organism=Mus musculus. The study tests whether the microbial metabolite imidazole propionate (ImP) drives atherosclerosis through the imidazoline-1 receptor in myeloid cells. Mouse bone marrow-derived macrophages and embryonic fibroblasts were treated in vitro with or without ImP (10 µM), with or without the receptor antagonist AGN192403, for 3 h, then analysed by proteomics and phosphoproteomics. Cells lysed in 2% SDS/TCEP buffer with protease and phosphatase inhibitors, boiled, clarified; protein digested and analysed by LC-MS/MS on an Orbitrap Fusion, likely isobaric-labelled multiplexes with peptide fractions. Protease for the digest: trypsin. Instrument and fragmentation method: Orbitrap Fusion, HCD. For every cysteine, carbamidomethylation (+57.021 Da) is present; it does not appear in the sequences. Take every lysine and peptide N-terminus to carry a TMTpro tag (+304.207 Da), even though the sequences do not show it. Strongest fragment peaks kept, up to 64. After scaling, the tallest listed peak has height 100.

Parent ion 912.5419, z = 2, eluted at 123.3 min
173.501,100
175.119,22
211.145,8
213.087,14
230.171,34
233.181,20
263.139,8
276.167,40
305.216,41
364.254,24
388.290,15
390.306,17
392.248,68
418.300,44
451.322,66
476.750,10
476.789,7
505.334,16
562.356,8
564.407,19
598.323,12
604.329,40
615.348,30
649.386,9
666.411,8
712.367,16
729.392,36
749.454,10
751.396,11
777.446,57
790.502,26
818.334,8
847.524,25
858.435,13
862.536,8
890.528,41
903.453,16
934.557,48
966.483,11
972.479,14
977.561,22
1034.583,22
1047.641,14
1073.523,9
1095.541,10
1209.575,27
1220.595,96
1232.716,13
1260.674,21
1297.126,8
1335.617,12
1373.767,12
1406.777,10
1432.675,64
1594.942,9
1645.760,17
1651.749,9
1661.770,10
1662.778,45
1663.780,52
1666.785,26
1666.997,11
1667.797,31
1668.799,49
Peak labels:
- 305.216: intact tag
- 390.306: a1
- 418.300: b1
- 451.322: y1
- 505.334: b2
- 564.407: y2
- 649.386: b4
- 749.454: a5
- 777.446: b5
- 790.502: y4
- 847.524: y5
- 862.536: a6
- 890.528: b6
- 934.557: y6
- 977.561: b7
- 1034.583: b8
- 1047.641: y7
- 1232.716: y9
- 1260.674: b10
- 1373.767: b11
- 1406.777: y11
Match: LSSGQISGPEIK
How sure: 99%
Other candidates: none
Calculated monoisotopic mass: 1823.0650 Da | Share of listed intensity explained: 33% | Cleavages seen: 10 of 11 | Neutral mass: 1823.069 Da | Residues whose order the peaks leave open: P9-E10
Likely co-fragmented peptide: SPDFTNENPLETR, charge 2, m/z 912.46; its peaks: y1 175.119, y2 276.167, b3 604.329, y5 615.348, y6 729.392, b4 751.396, y7 858.435, b6 966.483, y8 972.479, y9 1073.523, b8 1209.575, y10 1220.595, y11 1335.617, y12 1432.675